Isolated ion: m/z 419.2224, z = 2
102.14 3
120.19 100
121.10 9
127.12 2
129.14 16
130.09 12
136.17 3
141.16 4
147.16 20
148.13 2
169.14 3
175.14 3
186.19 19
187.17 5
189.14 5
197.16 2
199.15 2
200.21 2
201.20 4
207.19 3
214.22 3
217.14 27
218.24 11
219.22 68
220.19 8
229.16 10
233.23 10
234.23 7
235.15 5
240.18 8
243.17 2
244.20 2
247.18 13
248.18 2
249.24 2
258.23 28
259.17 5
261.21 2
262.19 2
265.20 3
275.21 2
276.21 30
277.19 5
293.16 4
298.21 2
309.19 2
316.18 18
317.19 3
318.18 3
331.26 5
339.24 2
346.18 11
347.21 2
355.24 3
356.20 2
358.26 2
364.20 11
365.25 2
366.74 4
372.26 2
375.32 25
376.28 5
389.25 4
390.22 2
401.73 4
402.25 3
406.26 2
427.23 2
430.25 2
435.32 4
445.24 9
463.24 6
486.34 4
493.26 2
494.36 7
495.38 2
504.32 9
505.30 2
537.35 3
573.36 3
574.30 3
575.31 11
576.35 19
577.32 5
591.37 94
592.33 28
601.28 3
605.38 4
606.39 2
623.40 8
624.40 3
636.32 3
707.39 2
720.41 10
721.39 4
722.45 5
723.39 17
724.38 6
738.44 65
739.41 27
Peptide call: VFSEVEK
Confidence: confident
Monoisotopic mass: 836.4280 Da
Precursor error: +2.7 ppm
Source protein: Aspartate--tRNA(Asp/Asn) ligase (aspS, A9A1D2)
Position in protein: 105-111
Measured neutral mass: 836.430 Da
Order not shown by the fragments: none
Assignments:
120.19,imm(F)
129.14,y1-H2O
147.16,y1
219.22,a2
229.16,b2-H2O
247.18,b2
258.23,y2-H2O
276.21,y2
316.18,b3-H2O
375.32,y3
376.28,y3 iso1
445.24,b4-H2O
463.24,b4
486.34,y4-H2O
504.32,y4
505.30,y4 iso1
573.36,y5-H2O
574.30,y5-NH3
591.37,y5
592.33,y5 iso1
720.41,y6-H2O
738.44,y6
739.41,y6 iso1

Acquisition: The analysed material came from Nitrosopumilus maritimus SCM1. Recorded for this sample: strain: SCM1; material: whole cells; medium: trace metal clean medium with 1 mM ammonia. The protease used was trypsin. Tandem mass spectra were obtained on Orbitrap Fusion. Expect fragment mass errors of up to 0.5 m/z.